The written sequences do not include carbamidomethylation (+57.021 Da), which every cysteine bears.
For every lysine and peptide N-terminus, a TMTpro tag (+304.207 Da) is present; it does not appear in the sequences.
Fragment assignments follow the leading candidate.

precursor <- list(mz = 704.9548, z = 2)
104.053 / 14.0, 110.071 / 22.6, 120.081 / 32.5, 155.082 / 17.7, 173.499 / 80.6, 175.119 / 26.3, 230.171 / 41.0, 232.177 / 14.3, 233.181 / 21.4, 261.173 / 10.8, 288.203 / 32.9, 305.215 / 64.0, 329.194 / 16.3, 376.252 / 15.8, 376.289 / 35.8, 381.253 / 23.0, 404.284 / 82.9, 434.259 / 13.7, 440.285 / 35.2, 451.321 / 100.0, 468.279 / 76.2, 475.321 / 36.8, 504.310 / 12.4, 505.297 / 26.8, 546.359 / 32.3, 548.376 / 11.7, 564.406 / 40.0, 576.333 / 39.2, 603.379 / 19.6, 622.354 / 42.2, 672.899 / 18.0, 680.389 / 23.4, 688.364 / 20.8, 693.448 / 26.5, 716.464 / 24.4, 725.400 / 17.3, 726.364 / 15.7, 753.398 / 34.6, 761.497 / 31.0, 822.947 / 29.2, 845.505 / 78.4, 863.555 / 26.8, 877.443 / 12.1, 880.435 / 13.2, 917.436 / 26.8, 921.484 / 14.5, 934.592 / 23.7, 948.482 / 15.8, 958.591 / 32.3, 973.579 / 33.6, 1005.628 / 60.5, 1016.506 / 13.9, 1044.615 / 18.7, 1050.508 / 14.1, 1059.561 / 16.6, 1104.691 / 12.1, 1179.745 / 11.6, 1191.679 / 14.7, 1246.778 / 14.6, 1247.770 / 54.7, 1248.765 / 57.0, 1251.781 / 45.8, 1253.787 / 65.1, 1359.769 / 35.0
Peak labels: 451.32 = y1, 564.41 = y2, 693.45 = y3, 863.56 = y5, 934.59 = y6, 1005.63 = y7, 404.28 = b1, 475.32 = b2, 546.36 = b3, 603.38 = b4, 716.46 = b5, 845.51 = b6, 958.59 = b7, 376.29 = a1, 305.22 = cleaved tag
Leading candidate: VAAGLQ[+0.9840]IK (very strong, 99%)
Monoisotopic mass: 1407.8946 Da; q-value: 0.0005; Organism: Mus musculus; Measured neutral mass: 1407.895 Da

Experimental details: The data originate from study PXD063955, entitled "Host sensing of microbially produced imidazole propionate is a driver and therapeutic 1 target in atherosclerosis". Sample origin: Mus musculus. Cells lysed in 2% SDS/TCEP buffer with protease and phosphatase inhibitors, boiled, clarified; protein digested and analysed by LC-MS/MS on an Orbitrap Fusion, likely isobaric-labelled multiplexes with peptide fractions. Proteins were digested with trypsin. Instrument: Orbitrap Fusion; fragmentation: HCD.